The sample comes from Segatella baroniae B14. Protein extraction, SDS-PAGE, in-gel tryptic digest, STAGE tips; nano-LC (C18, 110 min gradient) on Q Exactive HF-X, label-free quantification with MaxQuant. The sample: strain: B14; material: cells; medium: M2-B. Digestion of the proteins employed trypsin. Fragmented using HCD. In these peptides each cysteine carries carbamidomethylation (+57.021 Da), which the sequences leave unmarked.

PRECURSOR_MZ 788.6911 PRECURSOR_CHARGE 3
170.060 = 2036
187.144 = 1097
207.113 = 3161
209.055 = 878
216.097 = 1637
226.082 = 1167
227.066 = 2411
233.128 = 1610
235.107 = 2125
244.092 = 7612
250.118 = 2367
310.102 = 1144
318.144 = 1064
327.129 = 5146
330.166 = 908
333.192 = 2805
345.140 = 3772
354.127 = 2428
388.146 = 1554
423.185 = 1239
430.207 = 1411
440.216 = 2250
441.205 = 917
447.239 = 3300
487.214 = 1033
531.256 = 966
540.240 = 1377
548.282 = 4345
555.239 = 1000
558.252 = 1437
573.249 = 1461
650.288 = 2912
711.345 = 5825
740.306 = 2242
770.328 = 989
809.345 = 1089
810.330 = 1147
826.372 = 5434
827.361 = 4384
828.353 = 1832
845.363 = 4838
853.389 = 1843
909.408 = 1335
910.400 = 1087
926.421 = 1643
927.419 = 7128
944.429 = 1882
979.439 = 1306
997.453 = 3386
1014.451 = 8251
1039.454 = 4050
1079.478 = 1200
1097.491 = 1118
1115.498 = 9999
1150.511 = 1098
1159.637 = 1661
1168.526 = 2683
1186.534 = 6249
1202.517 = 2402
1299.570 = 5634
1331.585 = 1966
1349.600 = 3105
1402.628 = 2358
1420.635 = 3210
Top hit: DQTLDSQGVAYATSTDYTNWK [confident]
Molecular formula: C102H150N26O39
Theoretical neutral mass: 2363.0553 Da
Precursor error: -1.6 ppm
Matched intensity: 72%
Cleavages seen: 15 of 20
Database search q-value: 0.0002
Protein match: Uncharacterized protein (PBR_0146, D8DXW1)
Taxon: Segatella baroniae
Observed mass: 2363.051 Da
Stretches of unproven order: D1-Q2, L4-D5, S6-G8, W20-K21
Peak identities: 207.113 [int(AY-CO)], 216.097 [a2], 226.082 [b2-H2O], 227.066 [b2-NH3], 235.107 [int(AY)], 244.092 [b2], 327.129 [b3-H2O], 330.166 [int(TLD)], 333.192 [y2], 345.140 [b3], 388.146 [int(DSQG)], 423.185 [int(YATS)], 430.207 [y3-NH3], 440.216 [b4-H2O], 447.239 [y3], 531.256 [y4-NH3], 548.282 [y4], 555.239 [b5-H2O], 558.252 [y9++], 573.249 [b5], 711.345 [y5], 770.328 [b7-H2O], 809.345 [y6-NH3], 826.372 [y6], 845.363 [b8], 909.408 [y7-H2O], 910.400 [y7-NH3], 926.421 [b9-H2O], 927.419 [y7], 944.429 [b9], 997.453 [b10-H2O], 1014.451 [y8], 1097.491 [y9-H2O], 1115.498 [y9], 1168.526 [y10-H2O], 1186.534 [y10], 1331.585 [y11-H2O], 1349.600 [y11], 1402.628 [y12-H2O], 1420.635 [y12]